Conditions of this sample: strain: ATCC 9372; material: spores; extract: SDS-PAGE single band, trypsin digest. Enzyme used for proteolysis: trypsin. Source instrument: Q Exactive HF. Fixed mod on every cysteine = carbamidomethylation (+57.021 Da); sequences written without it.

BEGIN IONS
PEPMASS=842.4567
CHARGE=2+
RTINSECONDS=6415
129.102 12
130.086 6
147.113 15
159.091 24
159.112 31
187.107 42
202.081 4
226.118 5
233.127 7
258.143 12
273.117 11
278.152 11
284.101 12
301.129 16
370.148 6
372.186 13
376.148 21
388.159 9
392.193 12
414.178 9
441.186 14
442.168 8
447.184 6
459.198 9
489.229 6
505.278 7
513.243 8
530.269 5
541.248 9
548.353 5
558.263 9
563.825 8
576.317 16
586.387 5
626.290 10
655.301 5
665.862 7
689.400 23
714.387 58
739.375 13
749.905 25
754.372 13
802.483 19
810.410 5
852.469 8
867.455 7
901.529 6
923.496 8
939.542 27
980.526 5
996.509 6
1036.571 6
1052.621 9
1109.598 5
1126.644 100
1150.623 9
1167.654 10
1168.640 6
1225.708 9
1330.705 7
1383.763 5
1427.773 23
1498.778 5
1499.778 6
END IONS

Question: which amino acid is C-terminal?
Lysine, i.e. K.

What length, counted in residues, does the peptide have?
Number of residues: 15.

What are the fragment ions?
147.113 (y1), 586.387 (y5), 901.529 (y8), 1126.644 (y10), 563.825 (y10²⁺), 1225.708 (y11), 1383.763 (y13), 301.129 (b2), 388.159 (b3), 459.198 (b4), 558.263 (b5), 129.102 (y1-H2O), 130.086 (y1-NH3), 1109.598 (y10-NH3), 284.101 (b2-NH3), 370.148 (b3-H2O), 441.186 (b4-H2O), 442.168 (b4-NH3), 530.269 (a5), 258.143 (SAV internal), 273.117 (NSA internal), 372.186 (NSAV internal), 655.301 (PQSVEN internal), 159.091 (immonium W)

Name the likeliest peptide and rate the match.
WNSAVPQSVENVILK, almost certain